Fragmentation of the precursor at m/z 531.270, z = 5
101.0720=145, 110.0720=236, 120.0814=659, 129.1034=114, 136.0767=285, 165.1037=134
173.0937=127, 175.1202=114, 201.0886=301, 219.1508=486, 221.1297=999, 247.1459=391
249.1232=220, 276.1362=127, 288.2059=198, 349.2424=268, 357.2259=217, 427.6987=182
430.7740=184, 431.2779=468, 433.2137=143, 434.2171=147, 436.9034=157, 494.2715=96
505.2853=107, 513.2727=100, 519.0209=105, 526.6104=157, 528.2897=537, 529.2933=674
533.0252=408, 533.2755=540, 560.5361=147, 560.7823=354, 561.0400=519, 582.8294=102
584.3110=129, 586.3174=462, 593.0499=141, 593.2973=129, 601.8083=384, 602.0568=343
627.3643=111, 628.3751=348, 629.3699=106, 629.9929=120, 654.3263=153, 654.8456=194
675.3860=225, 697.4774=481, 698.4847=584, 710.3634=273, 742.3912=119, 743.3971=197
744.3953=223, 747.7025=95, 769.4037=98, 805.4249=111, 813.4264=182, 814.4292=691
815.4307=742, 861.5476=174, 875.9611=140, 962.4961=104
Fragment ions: 175.1202 -> y(1) +R, 357.2259 -> y(6)^2+, 586.3174 -> y(11)^2+, 654.8456 -> y(12)^2+ +H, 436.9034 -> y(12)^3+, 494.2715 -> y(14)^3+ +TA, 769.4037 -> y(15)^2+ +G, 513.2727 -> y(15)^3+, 875.9611 -> y(18)^2+ +AAA, 584.3110 -> y(18)^3+, 629.9929 -> y(19)^3+ +H, 710.3634 -> y(22)^3+ +GPS, 249.1232 -> b(2) +TF, 221.1297 -> a(2), 101.0720 -> imm. Q, 110.0720 -> imm. H, 120.0814 -> imm. F
Proposed sequence: TFFQGPSHAAAGTAHGQSADLTARPR
Probability correct: 0.90
Competing matches: none close
Mods: none
Formula: C114H174N38O36
Calculated monoisotopic mass: 2651.2953 Da
Matched intensity: 25%
Cleavages seen: 10 of 25
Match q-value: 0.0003
From protein: Band 7 domain-containing protein (C3Y92_00050, A0A4P6HWR8)
Precursor neutral mass: 2651.314 Da
Looks chimeric with: VFADVPAGQR (2+, m/z 530.28): 247.1459 -> b(2), 433.2137 -> b(4), 528.2897 -> y(5), 627.3643 -> y(6), 742.3912 -> y(7), 813.4264 -> y(8)

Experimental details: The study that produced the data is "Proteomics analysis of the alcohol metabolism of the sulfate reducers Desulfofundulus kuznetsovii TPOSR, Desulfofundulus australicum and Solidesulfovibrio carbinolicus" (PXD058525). Experimental condition: material: cells; genotype: wild type; treatment: electron donor: ethanol; dose: 20 mM; medium: sulfate basal medium with cobalt and vitamin B12; time: mid-exponential phase. Protease for the digest: trypsin. Mass spectrometer Orbitrap Exploris 480, fragmentation HCD.